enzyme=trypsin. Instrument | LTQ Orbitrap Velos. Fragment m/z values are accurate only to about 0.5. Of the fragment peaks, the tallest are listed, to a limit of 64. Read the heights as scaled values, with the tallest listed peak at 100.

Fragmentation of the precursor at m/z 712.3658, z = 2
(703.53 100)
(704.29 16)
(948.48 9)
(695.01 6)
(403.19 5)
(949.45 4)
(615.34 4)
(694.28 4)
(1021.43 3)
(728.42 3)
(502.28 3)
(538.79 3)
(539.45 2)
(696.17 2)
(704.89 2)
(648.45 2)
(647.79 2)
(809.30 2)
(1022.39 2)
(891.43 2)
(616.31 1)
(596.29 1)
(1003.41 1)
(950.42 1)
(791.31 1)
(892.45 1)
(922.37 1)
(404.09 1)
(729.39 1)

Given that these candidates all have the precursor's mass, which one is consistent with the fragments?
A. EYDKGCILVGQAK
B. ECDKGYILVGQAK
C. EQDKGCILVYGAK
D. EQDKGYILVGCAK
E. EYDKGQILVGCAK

Answer: B
For the b and y ions, the match counts are 10 for A, 14 for B, 1 for C, 2 for D and 2 for E.

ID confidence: 99%
Interpreted peaks:
  403.19 y4
  404.09 y4 isotope
  502.28 y5
  538.79 y10^2
  615.34 y6
  616.31 y6 isotope
  703.53 precursor-H2O^2
  728.42 y7
  729.39 y7 isotope
  791.31 b7-H2O
  809.30 b7
  922.37 b8
  948.48 y9
  949.45 y9 isotope
  1021.43 b9
  1022.39 b9 isotope